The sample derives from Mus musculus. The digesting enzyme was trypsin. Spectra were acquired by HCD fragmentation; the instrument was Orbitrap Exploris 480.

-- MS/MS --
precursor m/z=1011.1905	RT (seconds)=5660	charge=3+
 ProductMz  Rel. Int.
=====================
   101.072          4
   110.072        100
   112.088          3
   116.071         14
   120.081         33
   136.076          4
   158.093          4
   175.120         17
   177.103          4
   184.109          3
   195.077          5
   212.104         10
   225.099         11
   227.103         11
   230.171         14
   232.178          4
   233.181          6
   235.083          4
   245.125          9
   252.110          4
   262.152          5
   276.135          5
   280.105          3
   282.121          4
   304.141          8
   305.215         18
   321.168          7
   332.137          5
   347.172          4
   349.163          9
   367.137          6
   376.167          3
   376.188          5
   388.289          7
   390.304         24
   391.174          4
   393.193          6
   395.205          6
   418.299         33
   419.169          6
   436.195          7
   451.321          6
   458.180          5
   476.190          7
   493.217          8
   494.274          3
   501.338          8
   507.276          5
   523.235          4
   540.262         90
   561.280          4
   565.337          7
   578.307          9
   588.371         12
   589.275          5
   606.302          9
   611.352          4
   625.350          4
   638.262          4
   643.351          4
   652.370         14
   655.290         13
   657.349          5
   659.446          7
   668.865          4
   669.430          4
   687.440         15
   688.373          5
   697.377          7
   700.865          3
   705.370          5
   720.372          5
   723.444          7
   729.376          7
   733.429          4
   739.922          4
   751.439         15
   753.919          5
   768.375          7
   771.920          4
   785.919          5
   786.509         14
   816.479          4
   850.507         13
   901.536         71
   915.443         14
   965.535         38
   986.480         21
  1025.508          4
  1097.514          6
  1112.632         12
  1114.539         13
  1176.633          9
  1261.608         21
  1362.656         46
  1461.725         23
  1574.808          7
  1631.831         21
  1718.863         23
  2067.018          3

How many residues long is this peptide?
24 residues in total.

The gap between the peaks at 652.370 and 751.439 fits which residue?
It works out to 99.069, which fits valine (V) (residue mass 99.068).

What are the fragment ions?
y1 +R 175.120
y2 +S 262.152
y3 +M 393.193
y4 +F 540.262
y5 +D 655.290
y6 +I 768.375
y7 +F 915.443
y8 +A 986.480
y9 +Q 1114.539
y10 +F 1261.608
y11 +T 1362.656
y12 +V 1461.725
y13 +L 1574.808
y14 +G 1631.831
y15 +S 1718.863
y18 +PNH 2067.018
b1 +[TMTpro]-I 418.299
b2 +M[Oxidation] 565.337
b3 +S 652.370
b4 +V 751.439
b5 +V 850.507
b6 +D 965.535
b8 +PN 1176.633
b9^2+ +H 657.349
b10^2+ +S 700.865
b11^2+ +G 729.376
b12^2+ +L 785.919
y1-NH3 158.093
y2-NH3 245.125
y3-NH3 376.167
y4-NH3 523.235
y5-NH3 638.262
y9-NH3 1097.514
y18-NH3^2+ 1025.508
b2-CH4SO 501.338
b3-CH4SO 588.371
b4-CH4SO 687.440
b4-H2O 733.429
b5-CH4SO 786.509
b6-CH4SO 901.536
b8-CH4SO 1112.632
b11-H2O^2+ 720.372
a1 390.304
a4 723.444
int PN-CO 184.109
int PN 212.104
int HS 225.099
int NH 252.110
int FQ 276.135
int HSG 282.121
int FQA 347.172
int PNH 349.163
int FID 376.188
int HSGL 395.205
int PNHS 436.195
int PNHSG 493.217
int PNHSGL 606.302
immonium Q 101.072
immonium H 110.072
immonium R-NH3 112.088
immonium F 120.081
tag ion 305.215

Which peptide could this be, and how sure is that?
[TMTpro]-IM[Oxidation]SVVDPNHSGLVTFQAFIDFMSR
Estimated confidence: very high, 99%